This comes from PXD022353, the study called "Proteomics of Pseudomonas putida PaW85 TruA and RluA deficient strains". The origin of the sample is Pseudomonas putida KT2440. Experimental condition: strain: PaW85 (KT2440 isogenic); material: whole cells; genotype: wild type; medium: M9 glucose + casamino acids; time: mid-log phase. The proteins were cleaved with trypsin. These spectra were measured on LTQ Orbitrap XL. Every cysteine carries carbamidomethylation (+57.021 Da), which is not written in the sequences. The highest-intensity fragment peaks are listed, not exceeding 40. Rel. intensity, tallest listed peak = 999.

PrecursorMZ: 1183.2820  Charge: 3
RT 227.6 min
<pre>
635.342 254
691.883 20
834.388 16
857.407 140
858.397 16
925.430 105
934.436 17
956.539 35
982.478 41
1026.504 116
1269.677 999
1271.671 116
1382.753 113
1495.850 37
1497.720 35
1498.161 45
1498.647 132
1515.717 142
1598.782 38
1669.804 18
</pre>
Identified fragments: 956.539 is y(9), 1269.677 is y(12), 635.342 is y(12)++, 1382.753 is y(13), 691.883 is y(13)++, 1495.850 is y(14), 925.430 is b(8), 982.478 is b(9), 834.388 is b(15)++, 934.436 is b(17)++, 1026.504 is b(19)++
Peptide matches:
1. AYDPDHLLGEQEELGISLALIPTDTPGVEIGKR with an M+1 precursor: weak
2. AYDPDHLLGEEEELGISLALIPTDTPGVEIGKR: weak
The evidence is split between these peptides.
Measured neutral mass: 3546.824 Da (M+1 peak)